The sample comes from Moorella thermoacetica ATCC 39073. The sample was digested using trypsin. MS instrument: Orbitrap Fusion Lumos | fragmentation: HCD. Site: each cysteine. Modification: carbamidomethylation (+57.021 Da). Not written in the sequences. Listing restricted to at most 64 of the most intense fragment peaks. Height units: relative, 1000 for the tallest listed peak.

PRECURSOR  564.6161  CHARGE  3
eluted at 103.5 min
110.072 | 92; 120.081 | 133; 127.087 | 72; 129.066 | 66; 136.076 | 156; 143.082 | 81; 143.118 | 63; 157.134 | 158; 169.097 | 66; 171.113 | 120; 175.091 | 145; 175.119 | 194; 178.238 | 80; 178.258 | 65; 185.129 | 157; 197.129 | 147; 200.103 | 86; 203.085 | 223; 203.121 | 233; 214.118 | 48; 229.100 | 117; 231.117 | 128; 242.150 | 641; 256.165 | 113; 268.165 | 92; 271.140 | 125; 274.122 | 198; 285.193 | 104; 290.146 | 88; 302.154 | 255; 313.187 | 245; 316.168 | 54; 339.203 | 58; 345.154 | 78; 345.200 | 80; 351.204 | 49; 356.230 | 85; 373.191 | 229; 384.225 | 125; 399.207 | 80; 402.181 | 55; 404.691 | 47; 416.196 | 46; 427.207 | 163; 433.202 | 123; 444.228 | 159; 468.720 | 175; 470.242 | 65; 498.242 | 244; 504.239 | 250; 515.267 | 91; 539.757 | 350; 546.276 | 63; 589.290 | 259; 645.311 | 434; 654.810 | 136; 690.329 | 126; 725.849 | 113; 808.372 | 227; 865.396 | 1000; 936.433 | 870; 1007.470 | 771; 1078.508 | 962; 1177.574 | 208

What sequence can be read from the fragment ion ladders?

Precursor m/z = 564.6161, charge = 3+, neutral mass = 1690.826 Da.

Stepping through the y ions from the C-terminus, beginning from water plus a proton (19.018):
y1 175.119: +156.101 = R
y2 290.146: +115.027 = D
y3 427.207: +137.061 = H
y4 498.242: +71.035 = A
y5 645.311: +147.069 = F
y6 808.372: +163.061 = Y
y7 865.396: +57.024 = G
y8 936.433: +71.037 = A
y9 1007.470: +71.037 = A
y10 1078.508: +71.038 = A
y11 1177.574: +99.066 = V
Subtracting the last y ion from MH+: 514.26 = an unread stretch

With a proton (1.007) as the starting point, the b ladder from the N-terminus reads:
b ion 129.066: +128.059 = a gap that may be Q, or A + G (this step gives no order)
b ion 242.150: +113.084 = L/I
b ion 313.187: +71.037 = A
b ion 384.225: +71.038 = A
b ion 515.267: +131.042 = M

From these steps alone: (128.059 Da)LAAMVAAAGYFAHDR. L is written for L/I.

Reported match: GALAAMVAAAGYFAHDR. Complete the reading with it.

The gap of 128.059 is GA, calculated 128.059.
Total: 1690.825 Da calculated, 1690.826 Da from the precursor.

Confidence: 99%
Marked peaks:
| m/z | ion |
|---|---|
| 110.07 | Imm-H |
| 120.08 | Imm-F |
| 129.07 | b2 |
| 136.08 | Imm-Y |
| 143.08 | internal AA |
| 143.12 | internal VA-CO |
| 157.13 | internal AL-CO |
| 171.11 | internal VA |
| 175.09 | internal AM-CO |
| 175.12 | y1 |
| 185.13 | internal AL |
| 200.10 | internal AAG |
| 203.09 | internal AM |
| 203.12 | internal MV-CO |
| 214.12 | internal AAA |
| 231.12 | internal MV |
| 242.15 | b3 |
| 256.17 | internal ALA |
| 271.14 | internal AAAG |
| 274.12 | internal AAM |
| 285.19 | a4 |
| 290.15 | y2 |
| 302.15 | internal AMV |
| 313.19 | b4 |
| 356.23 | a5 |
| 373.19 | internal AAMV |
| 384.23 | b5 |
| 404.69 | y6²⁺ |
| 427.21 | y3 |
| 433.20 | y7²⁺ |
| 468.72 | y8²⁺ |
| 498.24 | y4 |
| 504.24 | y9²⁺ |
| 515.27 | b6 |
| 539.76 | y10²⁺ |
| 589.29 | y11²⁺ |
| 645.31 | y5 |
| 654.81 | y12²⁺ |
| 690.33 | y13²⁺ |
| 725.85 | y14²⁺ |
| 808.37 | y6 |
| 865.40 | y7 |
| 936.43 | y8 |
| 1007.47 | y9 |
| 1078.51 | y10 |
| 1177.57 | y11 |